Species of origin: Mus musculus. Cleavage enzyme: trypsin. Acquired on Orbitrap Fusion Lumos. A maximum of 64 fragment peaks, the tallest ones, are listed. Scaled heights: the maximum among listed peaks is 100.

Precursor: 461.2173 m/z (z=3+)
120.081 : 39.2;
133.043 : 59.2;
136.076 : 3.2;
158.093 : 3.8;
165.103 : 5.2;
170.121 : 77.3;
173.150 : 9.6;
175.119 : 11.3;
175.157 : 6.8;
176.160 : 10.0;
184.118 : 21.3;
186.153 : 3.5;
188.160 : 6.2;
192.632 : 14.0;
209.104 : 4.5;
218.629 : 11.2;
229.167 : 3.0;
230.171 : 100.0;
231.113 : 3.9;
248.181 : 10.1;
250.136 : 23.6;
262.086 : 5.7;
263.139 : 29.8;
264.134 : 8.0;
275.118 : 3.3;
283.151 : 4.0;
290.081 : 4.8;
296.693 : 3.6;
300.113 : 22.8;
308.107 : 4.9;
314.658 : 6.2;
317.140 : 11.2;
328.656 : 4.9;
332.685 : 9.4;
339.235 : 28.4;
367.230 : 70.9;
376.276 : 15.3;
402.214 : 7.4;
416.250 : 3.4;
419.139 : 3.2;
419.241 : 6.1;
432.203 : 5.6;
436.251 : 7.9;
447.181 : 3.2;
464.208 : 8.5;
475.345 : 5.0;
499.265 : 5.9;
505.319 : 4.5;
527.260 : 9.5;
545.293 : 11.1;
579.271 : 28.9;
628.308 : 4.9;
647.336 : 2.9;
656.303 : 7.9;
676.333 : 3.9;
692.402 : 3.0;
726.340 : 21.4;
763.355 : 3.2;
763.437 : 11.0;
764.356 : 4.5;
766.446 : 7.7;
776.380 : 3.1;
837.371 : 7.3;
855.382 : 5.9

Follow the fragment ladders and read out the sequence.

The precursor ion at m/z 461.2173 carries charge 3+, so its neutral mass is 1380.630 Da.

In the y series, reading runs from the C-terminus and begins at water plus a proton (19.018):
y2 263.139: +244.121 = possibly F + P, or L/I + M
y3 419.241: +156.102 = R
y4 579.271: +160.030 = C(+57.02)
y5 726.340: +147.069 = F
y6 855.382: +129.042 = E
Mass difference, last y ion to MH+: 526.26 = possibly C(+57.02) + H, after taking off the terminal +229.16

b series from the N-terminal end, starting value H+ (1.007):
b1 367.230: +366.223 = H with the terminal +229.16
b2 527.260: +160.030 = C(+57.02)
b3 656.303: +129.043 = E

Together the steps give (tmt)-HC(cam)EFC(cam)R[244.121], with each open stretch written as its mass.

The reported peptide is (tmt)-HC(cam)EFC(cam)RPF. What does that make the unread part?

The gap of 244.121 is PF, calculated 244.121.
The whole peptide comes to 1380.627 Da, against 1380.630 measured.

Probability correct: 0.99
Annotated peaks: 230.171 = whole tag | 367.230 = b1 | 133.043 = Imm-C(cam) | 120.081 = Imm-F | 263.139 = y2 | 579.271 = y4 | 339.235 = a1 | 726.340 = y5 | 184.118 = b1^2 | 527.260 = b2 | 464.208 = internal-FC(cam)R | 264.134 = b2^2 | 656.303 = b3 | 402.214 = y3-NH3 | 837.371 = y6-H2O | 419.241 = y3 | 855.382 = y6 | 499.265 = a2 | 628.308 = a3 | 328.656 = b3^2